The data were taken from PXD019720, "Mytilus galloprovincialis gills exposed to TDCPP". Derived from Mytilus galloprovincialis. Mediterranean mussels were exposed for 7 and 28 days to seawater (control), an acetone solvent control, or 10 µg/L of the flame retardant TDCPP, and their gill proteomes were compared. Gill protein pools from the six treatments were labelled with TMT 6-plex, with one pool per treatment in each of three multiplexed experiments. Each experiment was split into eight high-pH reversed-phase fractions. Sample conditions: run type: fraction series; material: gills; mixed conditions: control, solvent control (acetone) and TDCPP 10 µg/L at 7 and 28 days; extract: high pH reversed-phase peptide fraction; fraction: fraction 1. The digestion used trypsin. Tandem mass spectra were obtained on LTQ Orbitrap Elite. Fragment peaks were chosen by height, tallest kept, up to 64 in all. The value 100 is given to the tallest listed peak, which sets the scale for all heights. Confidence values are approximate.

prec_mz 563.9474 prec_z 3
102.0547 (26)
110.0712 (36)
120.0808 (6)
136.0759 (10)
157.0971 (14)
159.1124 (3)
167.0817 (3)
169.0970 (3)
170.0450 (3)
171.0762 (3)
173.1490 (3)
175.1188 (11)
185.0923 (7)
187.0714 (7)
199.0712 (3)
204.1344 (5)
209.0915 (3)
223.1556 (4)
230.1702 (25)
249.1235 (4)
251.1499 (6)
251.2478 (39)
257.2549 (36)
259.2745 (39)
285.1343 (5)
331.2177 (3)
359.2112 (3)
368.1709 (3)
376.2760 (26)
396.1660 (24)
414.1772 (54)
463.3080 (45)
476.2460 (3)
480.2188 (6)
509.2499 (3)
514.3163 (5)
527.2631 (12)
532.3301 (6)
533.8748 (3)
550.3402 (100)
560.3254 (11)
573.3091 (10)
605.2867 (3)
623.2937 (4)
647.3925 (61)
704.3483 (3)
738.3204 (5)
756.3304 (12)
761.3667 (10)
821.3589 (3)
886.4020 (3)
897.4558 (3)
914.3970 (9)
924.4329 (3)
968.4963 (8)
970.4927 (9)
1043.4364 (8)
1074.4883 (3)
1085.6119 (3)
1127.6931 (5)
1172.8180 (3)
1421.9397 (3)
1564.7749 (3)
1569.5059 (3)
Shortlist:
#1 EFHLNDTGEPSSK(+229.16) (99%)
Molecular formula: C70[13C]4H113N18[15N]O26
Calculated mass: 1688.8209 Da
Intensity explained: 66%
Backbone bonds with an ion: 8 of 12
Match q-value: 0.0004
Protein: Template-activating factor I (MGAL_10B048940, A0A8B6HGW7)
Residues: 164-176
Taxon: Mytilus galloprovincialis
Neutral mass: 1688.820 Da
Fragment annotation:
102.0547 a1
110.0712 imm(H)
120.0808 imm(F)
157.0971 PS-CO internal
167.0817 PS-H2O internal
185.0923 PS internal
187.0714 GE internal
223.1556 HL-CO internal
230.1702 whole tag
249.1235 a2
251.1499 HL internal
285.1343 FH internal
376.2760 y1
396.1660 b3-H2O
414.1772 b3
463.3080 y2
480.2188 HLND internal
509.2499 b4-H2O
527.2631 b4
532.3301 y3-H2O
550.3402 y3
623.2937 b5-H2O
647.3925 y4
738.3204 b6-H2O
756.3304 b6
886.4020 a8
914.3970 b8
1043.4364 b9